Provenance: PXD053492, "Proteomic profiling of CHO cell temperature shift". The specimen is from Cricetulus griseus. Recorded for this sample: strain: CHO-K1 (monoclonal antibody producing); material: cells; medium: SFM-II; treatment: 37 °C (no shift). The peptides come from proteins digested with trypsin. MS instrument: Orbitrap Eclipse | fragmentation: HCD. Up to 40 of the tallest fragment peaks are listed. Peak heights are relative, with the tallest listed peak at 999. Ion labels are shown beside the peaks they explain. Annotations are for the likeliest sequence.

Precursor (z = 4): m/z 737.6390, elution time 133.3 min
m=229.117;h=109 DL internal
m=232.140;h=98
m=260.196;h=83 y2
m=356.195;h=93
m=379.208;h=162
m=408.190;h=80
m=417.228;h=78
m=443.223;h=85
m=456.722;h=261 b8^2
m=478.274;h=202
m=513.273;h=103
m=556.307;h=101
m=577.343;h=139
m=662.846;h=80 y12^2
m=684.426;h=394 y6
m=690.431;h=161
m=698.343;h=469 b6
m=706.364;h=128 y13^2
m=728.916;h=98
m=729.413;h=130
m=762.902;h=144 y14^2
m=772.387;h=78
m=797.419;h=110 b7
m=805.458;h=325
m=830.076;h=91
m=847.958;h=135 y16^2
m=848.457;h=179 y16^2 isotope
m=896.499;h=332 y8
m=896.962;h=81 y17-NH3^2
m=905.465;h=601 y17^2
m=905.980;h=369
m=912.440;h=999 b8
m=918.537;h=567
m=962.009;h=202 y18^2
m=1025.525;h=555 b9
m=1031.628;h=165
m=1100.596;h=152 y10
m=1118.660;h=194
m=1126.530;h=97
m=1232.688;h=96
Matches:
#1 RPTDLDVDLLDGLLSSHGFPDPDLVLK | 99%
Theoretical neutral mass: 2946.5339 Da
Mass error: -2.4 ppm
Intensity explained: 59%
Bond coverage: 13 of 26
Precursor neutral mass: 2946.527 Da
Order not fixed by the main ion series: R1-D6, G12-L13, S16-H17, G18-F19, P20-D21, P22-V25, L26-K27